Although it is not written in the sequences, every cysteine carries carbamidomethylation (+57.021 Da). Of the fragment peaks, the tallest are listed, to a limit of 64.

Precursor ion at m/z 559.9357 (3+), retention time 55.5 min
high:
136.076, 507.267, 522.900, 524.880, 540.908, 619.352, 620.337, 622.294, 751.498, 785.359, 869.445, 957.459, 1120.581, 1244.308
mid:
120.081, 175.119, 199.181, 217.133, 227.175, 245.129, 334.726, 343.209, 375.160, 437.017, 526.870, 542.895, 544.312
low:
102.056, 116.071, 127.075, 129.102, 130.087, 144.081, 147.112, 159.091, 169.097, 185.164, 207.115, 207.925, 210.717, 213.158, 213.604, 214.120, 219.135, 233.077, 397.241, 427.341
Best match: LIEPYNYYDFGQR
Reliability: 90%
Alternatives: n/a
Mods: none
Formula: C79H108N18O23
Precursor error: +1.1 ppm
Explained intensity: 27%
Organism: Chlamydomonas reinhardtii
Fragment matches:
622.294	y5
507.267	y4
785.359	y6
136.076	imm Y
175.119	y1
199.181	a2
120.081	imm F
227.175	b2
102.056	imm E

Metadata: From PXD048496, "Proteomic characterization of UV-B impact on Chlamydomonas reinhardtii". The sample was prepared from Chlamydomonas reinhardtii. Conditions of this sample: material: cells, membrane-enriched pellet; treatment: UV-B; time: 16 h; medium: High Salt Medium. Proteolysis was carried out with trypsin. Acquired on Q Exactive HF.